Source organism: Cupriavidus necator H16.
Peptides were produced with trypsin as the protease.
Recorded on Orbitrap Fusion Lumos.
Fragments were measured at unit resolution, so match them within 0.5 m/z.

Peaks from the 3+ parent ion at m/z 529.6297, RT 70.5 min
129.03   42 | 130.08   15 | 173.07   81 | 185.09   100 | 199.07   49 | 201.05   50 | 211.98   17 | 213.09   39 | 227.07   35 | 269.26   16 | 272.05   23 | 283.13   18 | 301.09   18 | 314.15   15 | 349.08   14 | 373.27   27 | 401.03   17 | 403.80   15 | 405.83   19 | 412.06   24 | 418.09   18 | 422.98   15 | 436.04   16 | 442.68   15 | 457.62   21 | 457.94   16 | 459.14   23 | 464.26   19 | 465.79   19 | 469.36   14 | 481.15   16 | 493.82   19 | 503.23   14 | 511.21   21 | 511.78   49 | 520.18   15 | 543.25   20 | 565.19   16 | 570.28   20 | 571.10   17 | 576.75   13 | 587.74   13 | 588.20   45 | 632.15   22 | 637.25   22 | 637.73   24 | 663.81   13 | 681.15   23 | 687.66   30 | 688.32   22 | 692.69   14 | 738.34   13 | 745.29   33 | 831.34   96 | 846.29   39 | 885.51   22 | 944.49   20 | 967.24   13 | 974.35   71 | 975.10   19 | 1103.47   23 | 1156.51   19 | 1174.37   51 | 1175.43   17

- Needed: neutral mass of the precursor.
  1585.867 Da, found by subtracting 1.00728 from the m/z and multiplying the difference by 3.

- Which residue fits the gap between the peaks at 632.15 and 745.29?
  With a residue mass of 113.08, leucine or isoleucine (L/I) matches the gap of 113.14.

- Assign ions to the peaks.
  185.09 [a2]; 974.35 [y9]; 1174.37 [y11]; 588.20 [y11^2]; 213.09 [b2]; 846.29 [y7]; 745.29 [y6]; 687.66 [y13^2]; 373.27 [y6^2]; 637.73 [y12^2]; 459.14 [y8^2]; 1103.47 [y10]; 632.15 [y5]; 543.25 [y10-18^2 or b11^2]; 1175.43 [y11 isotope]; 314.15 [b3]; 469.36 [b10-18^2]; 503.23 [y4]

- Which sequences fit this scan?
  LVTVAEGATLEEAKR
Estimated probability: 99%

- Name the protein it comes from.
  Inosine-5'-monophosphate dehydrogenase (guaB, Q0KA41), residues 157 to 171.

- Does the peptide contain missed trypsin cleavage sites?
  Missed sites: 1, after K14.